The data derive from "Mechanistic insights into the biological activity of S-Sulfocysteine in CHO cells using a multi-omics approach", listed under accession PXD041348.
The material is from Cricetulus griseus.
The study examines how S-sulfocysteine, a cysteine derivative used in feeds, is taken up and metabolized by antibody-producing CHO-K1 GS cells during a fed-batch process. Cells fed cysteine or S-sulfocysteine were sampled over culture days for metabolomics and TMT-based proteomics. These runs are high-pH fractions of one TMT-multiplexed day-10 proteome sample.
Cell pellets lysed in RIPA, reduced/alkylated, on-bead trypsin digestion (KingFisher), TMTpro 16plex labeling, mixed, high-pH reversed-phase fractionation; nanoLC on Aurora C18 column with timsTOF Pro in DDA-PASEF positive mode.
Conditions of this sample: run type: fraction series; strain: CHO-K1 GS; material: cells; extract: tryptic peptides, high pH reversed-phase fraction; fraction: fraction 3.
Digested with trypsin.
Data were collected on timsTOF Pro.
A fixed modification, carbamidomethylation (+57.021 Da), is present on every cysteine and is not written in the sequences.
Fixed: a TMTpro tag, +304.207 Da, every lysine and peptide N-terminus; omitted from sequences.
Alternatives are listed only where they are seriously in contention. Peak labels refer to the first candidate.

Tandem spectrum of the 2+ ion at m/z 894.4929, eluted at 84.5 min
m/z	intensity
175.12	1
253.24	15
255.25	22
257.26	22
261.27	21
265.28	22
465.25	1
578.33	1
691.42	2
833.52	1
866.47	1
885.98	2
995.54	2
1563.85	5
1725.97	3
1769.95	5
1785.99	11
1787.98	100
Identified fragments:
b1: 465.25
b2: 578.33
b3: 691.42
p-NH3++: 885.98
p: 1787.98
Peptide candidates:
1. CLLNETTNSK	0.90
PTMs: only the fixed ones
Elemental formula: C63[13C]14H132N16[15N]4O25S
Calculated mass: 1786.9744 Da
Share of listed intensity explained: 45%
Bonds covered: 3 of 9
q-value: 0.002
Measured neutral mass: 1786.971 Da